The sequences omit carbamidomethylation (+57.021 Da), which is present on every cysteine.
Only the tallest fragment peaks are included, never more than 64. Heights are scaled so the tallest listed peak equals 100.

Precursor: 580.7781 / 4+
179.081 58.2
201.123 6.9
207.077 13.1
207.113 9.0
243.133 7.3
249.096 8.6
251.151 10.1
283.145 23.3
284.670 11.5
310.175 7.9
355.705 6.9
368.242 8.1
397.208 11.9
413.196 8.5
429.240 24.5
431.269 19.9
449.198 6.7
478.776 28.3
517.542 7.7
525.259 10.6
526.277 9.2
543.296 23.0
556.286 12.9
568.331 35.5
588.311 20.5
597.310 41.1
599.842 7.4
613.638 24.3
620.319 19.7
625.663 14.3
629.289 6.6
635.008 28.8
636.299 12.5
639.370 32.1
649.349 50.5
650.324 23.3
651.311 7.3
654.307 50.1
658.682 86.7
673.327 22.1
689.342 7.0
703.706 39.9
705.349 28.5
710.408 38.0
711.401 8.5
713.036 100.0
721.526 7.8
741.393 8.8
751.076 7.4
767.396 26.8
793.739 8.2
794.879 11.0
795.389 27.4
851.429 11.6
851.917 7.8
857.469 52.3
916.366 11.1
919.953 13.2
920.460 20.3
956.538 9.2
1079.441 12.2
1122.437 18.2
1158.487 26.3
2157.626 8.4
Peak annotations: 431.269: y(4) | 568.331: y(5) | 284.670: y(5)(2+) | 639.370: y(6) | 710.408: y(7) | 355.705: y(7)(2+) | 857.469: y(8) | 429.240: y(8)(2+) | 956.538: y(9) | 478.776: y(9)(2+) | 543.296: y(10)(2+) | 599.842: y(11)(2+) | 794.879: y(14)(2+) | 851.429: y(15)(2+) | 919.953: y(16)(2+) | 613.638: y(16)(3+) | 705.349: y(18)(3+) | 207.077: b(1) | 1122.437: b(8) | 179.081: a(1) | 413.196: internal-FQH | 526.277: internal-FQHL | 920.460: y(16)(2+) M+1
Peptide: [Carbamyl]-YFQHLCDDLEVFAAHAGRK
Estimated confidence: 0.99
Lower-ranked matches: none
Explained intensity: 38%
From protein: Centromere protein T (CENPT, Q96BT3)
Location: 490-508
Organism: Homo sapiens
Residues whose order the peaks leave open: F2-Q3, C6-D8, A16-K19

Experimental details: Organism of origin: Homo sapiens. Recorded for this sample: strain: U2OS; treatment: untreated; time: 0 h; extract: His10-SUMO-2 conjugate purification (denaturing). The peptides come from proteins digested with trypsin. Fragment ions were generated by HCD.